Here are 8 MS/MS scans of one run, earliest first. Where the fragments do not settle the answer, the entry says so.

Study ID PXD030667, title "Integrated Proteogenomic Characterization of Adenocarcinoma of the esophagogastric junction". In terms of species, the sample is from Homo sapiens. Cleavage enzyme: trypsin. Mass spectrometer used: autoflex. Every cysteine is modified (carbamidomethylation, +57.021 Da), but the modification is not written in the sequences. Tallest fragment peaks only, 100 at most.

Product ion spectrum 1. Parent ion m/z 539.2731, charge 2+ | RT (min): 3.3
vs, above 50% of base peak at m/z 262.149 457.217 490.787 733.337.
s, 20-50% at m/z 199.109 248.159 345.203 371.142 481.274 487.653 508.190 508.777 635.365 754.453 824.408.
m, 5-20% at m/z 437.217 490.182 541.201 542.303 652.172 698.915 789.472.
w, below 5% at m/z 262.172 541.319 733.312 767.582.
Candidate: RS[Phospho]PSPKPTK
Posterior probability: 0.95
Intensity explained: 40%
Peaks accounted for:
m/z 248.159: y2
m/z 754.453: y7
m/z 508.190: b4
m/z 733.337: b6
m/z 490.182: b4-H2O
m/z 635.365: b6-H3PO4
m/z 457.217: b8-H2O^2

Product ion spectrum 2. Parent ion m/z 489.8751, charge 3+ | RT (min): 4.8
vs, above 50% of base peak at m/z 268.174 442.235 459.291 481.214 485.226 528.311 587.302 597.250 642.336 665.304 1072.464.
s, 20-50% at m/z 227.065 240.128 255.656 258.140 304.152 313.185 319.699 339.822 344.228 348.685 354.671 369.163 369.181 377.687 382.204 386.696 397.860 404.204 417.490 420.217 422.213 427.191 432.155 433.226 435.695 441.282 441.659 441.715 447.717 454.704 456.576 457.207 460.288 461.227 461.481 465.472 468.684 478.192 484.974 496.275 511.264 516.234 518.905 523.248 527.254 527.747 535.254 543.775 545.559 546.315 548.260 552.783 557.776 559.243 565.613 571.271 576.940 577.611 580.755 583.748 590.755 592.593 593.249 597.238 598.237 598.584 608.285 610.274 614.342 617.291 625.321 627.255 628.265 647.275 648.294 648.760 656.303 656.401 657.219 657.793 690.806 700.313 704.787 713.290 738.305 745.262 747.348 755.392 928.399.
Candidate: HHGLAAHSS[Phospho]GEER
Posterior probability: 0.75
Peaks accounted for:
m/z 657.219: y5
m/z 597.250: y11^2
m/z 587.302: b6
m/z 559.243: y5-H3PO4
m/z 432.155: y7-H2O^2
m/z 548.260: y11-H3PO4^2
m/z 304.152: a3

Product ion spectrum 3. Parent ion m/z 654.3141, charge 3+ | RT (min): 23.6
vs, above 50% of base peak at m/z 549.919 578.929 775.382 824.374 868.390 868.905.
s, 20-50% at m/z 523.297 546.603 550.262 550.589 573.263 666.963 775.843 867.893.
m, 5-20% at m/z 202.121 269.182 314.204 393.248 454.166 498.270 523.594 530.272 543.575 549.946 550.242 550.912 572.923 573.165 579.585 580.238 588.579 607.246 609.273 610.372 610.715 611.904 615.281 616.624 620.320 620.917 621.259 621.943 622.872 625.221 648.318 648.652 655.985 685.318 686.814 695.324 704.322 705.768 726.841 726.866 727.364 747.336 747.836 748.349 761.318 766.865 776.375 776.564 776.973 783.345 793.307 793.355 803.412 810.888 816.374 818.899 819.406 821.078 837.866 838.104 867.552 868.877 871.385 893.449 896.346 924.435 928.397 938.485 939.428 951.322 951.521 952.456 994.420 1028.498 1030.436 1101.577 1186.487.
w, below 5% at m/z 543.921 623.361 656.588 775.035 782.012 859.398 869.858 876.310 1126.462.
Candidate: IISPGSS[Phospho]TPSSTRSPPPGR
Posterior probability: 0.30
Also possible: IISPGSSTPSSTRS[Phospho]PPPGR - 0.25; IISPGS[Phospho]STPSSTRSPPPGR - 0.15; IISPGSST[Phospho]PSSTRSPPPGR - 0.05
Peaks accounted for for the first candidate:
m/z 523.297: y5
m/z 620.320: y12^2
m/z 747.336: y14^2
m/z 775.843: y15^2
m/z 824.374: y16^2
m/z 549.919: y16^3
m/z 867.893: y17^2
m/z 578.929: y17^3
m/z 924.435: y18^2
m/z 616.624: y18^3
m/z 314.204: b3
m/z 695.324: y13-NH3^2
m/z 726.866: y15-H3PO4^2
m/z 775.382: y16-H3PO4^2
m/z 818.899: y17-H3PO4^2
m/z 859.398: y17-NH3^2
m/z 393.248: b4-H2O
m/z 648.318: precursor-H2O^3
m/z 648.652: precursor-NH3^3
m/z 727.364: y15-H3PO4^2 M+1
m/z 819.406: y17-H3PO4^2 M+1

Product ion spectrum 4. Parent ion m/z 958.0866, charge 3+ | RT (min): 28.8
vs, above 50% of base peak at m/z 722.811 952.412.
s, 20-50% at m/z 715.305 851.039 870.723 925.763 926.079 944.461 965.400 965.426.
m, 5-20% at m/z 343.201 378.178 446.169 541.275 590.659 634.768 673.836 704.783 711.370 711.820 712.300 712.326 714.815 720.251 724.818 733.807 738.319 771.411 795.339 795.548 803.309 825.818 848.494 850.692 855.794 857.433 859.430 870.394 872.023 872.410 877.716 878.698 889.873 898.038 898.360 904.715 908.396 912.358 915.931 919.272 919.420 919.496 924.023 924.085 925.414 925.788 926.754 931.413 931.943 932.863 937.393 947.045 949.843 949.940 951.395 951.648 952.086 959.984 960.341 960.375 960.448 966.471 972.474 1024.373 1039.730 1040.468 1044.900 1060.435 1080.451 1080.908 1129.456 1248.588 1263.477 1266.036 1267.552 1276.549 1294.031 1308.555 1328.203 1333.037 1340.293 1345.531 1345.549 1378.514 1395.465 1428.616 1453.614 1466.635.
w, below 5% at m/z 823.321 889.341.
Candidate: QITGPEEADRPPSMSS[Phospho]HDTASPAAPSR
Posterior probability: 0.20
Also possible: QITGPEEADRPPSMS[Phospho]SHDTASPAAPSR - 0.15; QITGPEEADRPPS[Phospho]MSSHDTASPAAPSR - 0.15; QIT[Phospho]GPEEADRPPSMSSHDTASPAAPSR - 0.10
Peaks accounted for for the first candidate:
m/z 857.433: y9
m/z 972.474: y10
m/z 1276.549: y12
m/z 343.201: b3
m/z 1345.549: y13-H2O
m/z 738.319: b7-NH3
m/z 1129.456: b21-NH3^2
m/z 925.414: precursor-H3PO4^3
m/z 952.086: precursor-H2O^3
m/z 952.412: precursor-NH3^3

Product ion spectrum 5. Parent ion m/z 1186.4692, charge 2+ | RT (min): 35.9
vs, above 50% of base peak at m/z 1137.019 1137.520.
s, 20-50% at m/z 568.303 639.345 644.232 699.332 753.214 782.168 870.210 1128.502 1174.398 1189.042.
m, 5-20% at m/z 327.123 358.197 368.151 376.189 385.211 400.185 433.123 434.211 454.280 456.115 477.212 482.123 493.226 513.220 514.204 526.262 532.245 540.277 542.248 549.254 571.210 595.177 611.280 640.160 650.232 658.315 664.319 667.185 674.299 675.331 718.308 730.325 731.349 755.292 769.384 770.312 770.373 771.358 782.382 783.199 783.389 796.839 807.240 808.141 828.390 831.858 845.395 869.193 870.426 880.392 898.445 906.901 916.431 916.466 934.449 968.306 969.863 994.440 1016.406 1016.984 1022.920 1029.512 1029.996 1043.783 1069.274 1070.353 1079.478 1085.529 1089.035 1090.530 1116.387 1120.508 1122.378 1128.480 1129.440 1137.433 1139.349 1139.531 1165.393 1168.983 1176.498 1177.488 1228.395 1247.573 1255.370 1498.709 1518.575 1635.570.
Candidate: SVSTSSPAGAAIASTSGASNNS[Phospho]S[Phospho]SN
Posterior probability: 0.10
Also possible: SVSTSSPAGAAIAS[Phospho]TSGASNNS[Phospho]SSN - 0.10; SVSTSSPAGAAIAS[Phospho]TSGASNNSS[Phospho]SN - 0.10; SVSTSSPAGAAIAS[Phospho]TSGASNNSSS[Phospho]N - 0.10
Peaks accounted for for the first candidate:
m/z 782.168: y6
m/z 869.193: y7
m/z 549.254: b6
m/z 845.395: b10
m/z 916.431: b11
m/z 1029.512: b12
m/z 456.115: y4-H3PO4
m/z 1174.398: y12-H3PO4
m/z 699.332: b8-H2O

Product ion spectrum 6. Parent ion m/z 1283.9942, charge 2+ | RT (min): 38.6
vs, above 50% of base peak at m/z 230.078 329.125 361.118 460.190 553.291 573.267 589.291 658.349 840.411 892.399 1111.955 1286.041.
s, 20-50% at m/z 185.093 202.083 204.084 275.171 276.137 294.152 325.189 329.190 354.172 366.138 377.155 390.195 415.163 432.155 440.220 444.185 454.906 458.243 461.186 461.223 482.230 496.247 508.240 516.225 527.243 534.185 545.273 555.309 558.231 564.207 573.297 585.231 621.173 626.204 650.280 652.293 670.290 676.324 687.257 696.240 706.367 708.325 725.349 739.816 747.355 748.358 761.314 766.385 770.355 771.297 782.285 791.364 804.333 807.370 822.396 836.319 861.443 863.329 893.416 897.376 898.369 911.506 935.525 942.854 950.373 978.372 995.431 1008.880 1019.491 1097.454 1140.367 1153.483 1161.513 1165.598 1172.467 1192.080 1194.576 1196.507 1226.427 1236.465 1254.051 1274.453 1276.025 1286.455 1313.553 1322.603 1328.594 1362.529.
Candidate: DNMVLIDSDDES[Phospho]DSGM[Oxidation]ASQADQK
Posterior probability: 0.50
Also possible: DNMVLIDS[Phospho]DDESDSGM[Oxidation]ASQADQK - 0.20; DNMVLIDSDDESDS[Phospho]GM[Oxidation]ASQADQK - 0.15
Peaks accounted for for the first candidate:
m/z 275.171: y2
m/z 390.195: y3
m/z 589.291: y5
m/z 676.324: y6
m/z 747.355: y7
m/z 1153.483: y11
m/z 230.078: b2
m/z 361.118: b3
m/z 460.190: b4
m/z 573.267: b5
m/z 202.083: a2
m/z 545.273: a5

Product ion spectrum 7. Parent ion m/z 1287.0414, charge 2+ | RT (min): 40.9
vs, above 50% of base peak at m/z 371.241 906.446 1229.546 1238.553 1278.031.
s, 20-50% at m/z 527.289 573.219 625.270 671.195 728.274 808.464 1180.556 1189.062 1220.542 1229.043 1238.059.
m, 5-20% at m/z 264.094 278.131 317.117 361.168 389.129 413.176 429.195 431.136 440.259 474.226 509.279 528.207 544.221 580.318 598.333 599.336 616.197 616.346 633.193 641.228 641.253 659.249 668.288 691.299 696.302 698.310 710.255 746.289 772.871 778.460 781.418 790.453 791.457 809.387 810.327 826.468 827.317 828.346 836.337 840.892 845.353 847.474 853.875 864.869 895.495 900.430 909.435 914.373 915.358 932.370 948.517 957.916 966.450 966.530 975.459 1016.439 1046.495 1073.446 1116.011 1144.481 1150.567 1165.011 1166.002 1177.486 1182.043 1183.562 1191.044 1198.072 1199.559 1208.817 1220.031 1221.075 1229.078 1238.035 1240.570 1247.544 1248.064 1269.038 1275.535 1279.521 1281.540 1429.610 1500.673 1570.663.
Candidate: EDALDDSVSSSSVHAS[Phospho]PLASS[Phospho]PVR
Posterior probability: 0.98
Intensity explained: 43%
Peaks accounted for:
m/z 371.241: y3
m/z 625.270: y5
m/z 696.302: y6
m/z 809.387: y7
m/z 906.446: y8
m/z 1073.446: y9
m/z 1144.481: y10
m/z 1281.540: y11
m/z 864.869: y16^2
m/z 957.916: y18^2
m/z 1165.011: y22^2
m/z 429.195: b4
m/z 544.221: b5
m/z 659.249: b6
m/z 746.289: b7
m/z 845.353: b8
m/z 932.370: b9
m/z 1429.610: b14
m/z 1500.673: b15
m/z 440.259: y4-H3PO4
m/z 527.289: y5-H3PO4
m/z 598.333: y6-H3PO4
m/z 808.464: y8-H3PO4
m/z 975.459: y9-H3PO4
m/z 1046.495: y10-H3PO4
m/z 1183.562: y11-H3PO4
m/z 966.450: y19-H3PO4^2
m/z 1116.011: y22-H3PO4^2
m/z 641.253: b6-H2O
m/z 728.274: b7-H2O
m/z 914.373: b9-H2O
m/z 1238.059: precursor-H3PO4^2
m/z 1278.031: precursor-H2O^2

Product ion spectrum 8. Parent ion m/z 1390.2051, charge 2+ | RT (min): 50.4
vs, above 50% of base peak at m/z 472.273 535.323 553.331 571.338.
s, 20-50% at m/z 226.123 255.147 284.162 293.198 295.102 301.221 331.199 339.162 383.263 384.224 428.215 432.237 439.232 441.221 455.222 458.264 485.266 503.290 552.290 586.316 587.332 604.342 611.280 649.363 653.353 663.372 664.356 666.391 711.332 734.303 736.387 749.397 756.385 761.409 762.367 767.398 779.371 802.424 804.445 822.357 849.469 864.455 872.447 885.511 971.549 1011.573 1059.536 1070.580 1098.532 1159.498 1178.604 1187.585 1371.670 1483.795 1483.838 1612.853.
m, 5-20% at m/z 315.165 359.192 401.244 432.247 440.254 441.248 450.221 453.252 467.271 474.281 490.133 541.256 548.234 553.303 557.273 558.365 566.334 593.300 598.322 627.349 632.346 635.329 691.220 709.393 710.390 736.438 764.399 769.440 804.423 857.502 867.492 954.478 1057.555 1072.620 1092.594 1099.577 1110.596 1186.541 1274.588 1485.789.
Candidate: ISTVAVQSVNAGAPLITSTS[Phospho]PTTATSPK
Posterior probability: 0.65
Also possible: ISTVAVQSVNAGAPLITS[Phospho]TSPTTATSPK - 0.15; ISTVAVQSVNAGAPLITST[Phospho]SPTTATSPK - 0.05
Peaks accounted for for the first candidate:
m/z 331.199: y3
m/z 432.247: y4
m/z 503.290: y5
m/z 604.342: y6
m/z 802.424: y8
m/z 401.244: b4
m/z 472.273: b5
m/z 571.338: b6
m/z 885.511: b9
m/z 1070.580: b11
m/z 485.266: y5-H2O
m/z 586.316: y6-H2O
m/z 1059.536: y11-H3PO4
m/z 1483.795: y15-H3PO4
m/z 284.162: b3-H2O
m/z 553.331: b6-H2O
m/z 867.492: b9-H2O
m/z 1110.596: b12-NH3
m/z 315.165: int VQS
m/z 359.192: int STVA